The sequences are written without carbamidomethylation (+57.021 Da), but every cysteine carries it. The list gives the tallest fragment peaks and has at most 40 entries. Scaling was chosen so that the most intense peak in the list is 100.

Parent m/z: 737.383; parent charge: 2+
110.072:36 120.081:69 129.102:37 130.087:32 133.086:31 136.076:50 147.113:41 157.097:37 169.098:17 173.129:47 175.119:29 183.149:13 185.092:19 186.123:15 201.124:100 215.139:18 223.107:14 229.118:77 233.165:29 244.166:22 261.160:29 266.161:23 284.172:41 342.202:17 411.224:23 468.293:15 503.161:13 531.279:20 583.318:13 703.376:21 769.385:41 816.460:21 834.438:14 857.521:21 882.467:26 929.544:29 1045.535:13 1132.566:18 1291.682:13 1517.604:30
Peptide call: DLLSYLGEDAIHK
Est. probability: 99%
Monoisotopic mass: 1472.7511 Da | Backbone bonds with an ion: 9 of 12 | Precursor neutral mass: 1472.751 Da | Order not fixed by the main ion series: D1-L2, G7-E8, A10-I11
Assigned peaks: H immonium 110.072; y1-H2O 129.102; y1-NH3 130.087; Y immonium 136.076; y1 147.113; a2 201.124; b2 229.118; y2-H2O 266.161; y2 284.172; b3 342.202; b4-H2O 411.224; y4 468.293; y5 583.318; y7 769.385; y8 882.467; y9 1045.535; y10 1132.566

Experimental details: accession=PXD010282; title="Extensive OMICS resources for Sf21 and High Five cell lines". Species listed for the study: Spodoptera frugiperda and Trichoplusia ni. The sample: strain: Sf21; material: cells; extract: tryptic peptides, high pH reversed-phase prefractionated; method: MaxQuant Andromeda peak list, HCD FTMS. Protease used: trypsin. The software merged each recognised isotope cluster into one peak at charge 1.